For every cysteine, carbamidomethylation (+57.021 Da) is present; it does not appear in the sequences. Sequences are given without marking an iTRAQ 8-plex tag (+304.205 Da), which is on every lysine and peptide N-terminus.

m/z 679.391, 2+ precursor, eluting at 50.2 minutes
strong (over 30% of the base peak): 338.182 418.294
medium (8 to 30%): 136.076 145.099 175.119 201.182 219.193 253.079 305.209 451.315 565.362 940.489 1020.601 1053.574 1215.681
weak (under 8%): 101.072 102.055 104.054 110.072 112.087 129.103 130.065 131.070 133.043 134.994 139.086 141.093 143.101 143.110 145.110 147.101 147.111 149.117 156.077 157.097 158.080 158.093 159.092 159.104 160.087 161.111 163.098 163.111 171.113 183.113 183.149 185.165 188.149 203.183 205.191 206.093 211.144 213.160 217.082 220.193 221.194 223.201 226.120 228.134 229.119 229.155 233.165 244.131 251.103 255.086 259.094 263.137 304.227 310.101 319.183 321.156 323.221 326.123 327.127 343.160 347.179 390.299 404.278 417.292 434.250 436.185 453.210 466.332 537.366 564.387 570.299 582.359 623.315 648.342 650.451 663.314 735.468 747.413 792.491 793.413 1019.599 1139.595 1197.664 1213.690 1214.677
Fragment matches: 175.12 -> y1 +R, 338.18 -> y2 +Y, 453.21 -> y3 +D, 623.32 -> y5 +GL, 793.41 -> y7 +IG, 940.49 -> y8 +F, 418.29 -> b1 +L, 565.36 -> b2 +F, 735.47 -> b4 +IG, 792.49 -> b5 +G, 1020.60 -> b7 +LD, 158.09 -> y1-NH3, 321.16 -> y2-NH3, 436.19 -> y3-NH3, 663.31 -> y6-NH3, 390.30 -> a1, 537.37 -> a2, 650.45 -> a3, 171.11 -> int. IG, 228.13 -> int. IGG, 229.12 -> int. LD, 343.16 -> int. GGLD, 112.09 -> Imm-R-NH3, 136.08 -> Imm-Y, 305.21 -> cleaved tag
Assignment: LFIGGLDYR
P(correct): 0.99
Modified residues: only the fixed ones | Elemental formula: C57[13C]7H100N15[15N]O16 | Calculated monoisotopic mass: 1356.7708 Da | Matched intensity: 48% | Backbone bonds with an ion: 7 of 8 | Residues the ladder does not order: I3-G4

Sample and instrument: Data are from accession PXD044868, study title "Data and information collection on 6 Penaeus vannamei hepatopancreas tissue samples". In terms of species, the sample is from Penaeus vannamei. Sample details: material: hepatopancreas; treatment: white spot syndrome virus infection; time: 12 h post infection. The peptides come from proteins digested with trypsin. Tandem mass spectra were obtained on Q Exactive HF.